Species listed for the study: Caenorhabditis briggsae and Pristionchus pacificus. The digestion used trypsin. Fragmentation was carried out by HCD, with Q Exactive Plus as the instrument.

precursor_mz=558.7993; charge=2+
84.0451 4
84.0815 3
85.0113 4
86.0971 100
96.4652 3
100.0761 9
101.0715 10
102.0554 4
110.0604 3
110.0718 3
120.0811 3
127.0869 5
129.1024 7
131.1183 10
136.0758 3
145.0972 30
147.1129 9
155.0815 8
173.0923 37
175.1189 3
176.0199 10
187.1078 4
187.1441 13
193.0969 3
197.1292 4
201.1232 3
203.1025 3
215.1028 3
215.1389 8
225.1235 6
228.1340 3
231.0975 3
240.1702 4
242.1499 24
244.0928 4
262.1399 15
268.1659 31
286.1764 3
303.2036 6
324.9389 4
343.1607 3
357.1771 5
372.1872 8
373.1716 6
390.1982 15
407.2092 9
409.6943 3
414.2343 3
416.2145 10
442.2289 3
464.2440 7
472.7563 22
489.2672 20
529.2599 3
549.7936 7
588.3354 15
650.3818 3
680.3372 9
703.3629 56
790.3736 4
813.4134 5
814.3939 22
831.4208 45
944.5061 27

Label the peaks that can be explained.
y1 147.1129; y2 262.1399; y3 390.1982; y4 489.2672; y5 588.3354; y6 703.3629; y7 831.4208; y7^2+ 416.2145; y8 944.5061; y8^2+ 472.7563; b2 173.0923; b3 286.1764; b4 414.2343; b5 529.2599; y1-18 129.1024; y3-18 372.1872; y3-17 373.1716; y7-18 813.4134; y7-17 814.3939; y7-18^2+ 407.2092; y8-17^2+ 464.2440; b2-18 155.0815; b3-18 268.1659; a2 145.0972; prec-18^2+ 549.7936; internal DV-28 187.1078; internal TL-28 187.1441; internal TL-18 197.1292; internal DV 215.1028; internal TL 215.1389; internal VQ 228.1340; internal LQ 242.1499; internal QD 244.0928; internal QDV 343.1607; internal LQD 357.1771; internal QDVV 442.2289; imm(Q-17) 84.0451; imm(K-17) 84.0815; imm(L/I) 86.0971; imm(Q) 101.0715

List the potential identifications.
ATLQDVVQDK
Estimated confidence: 99%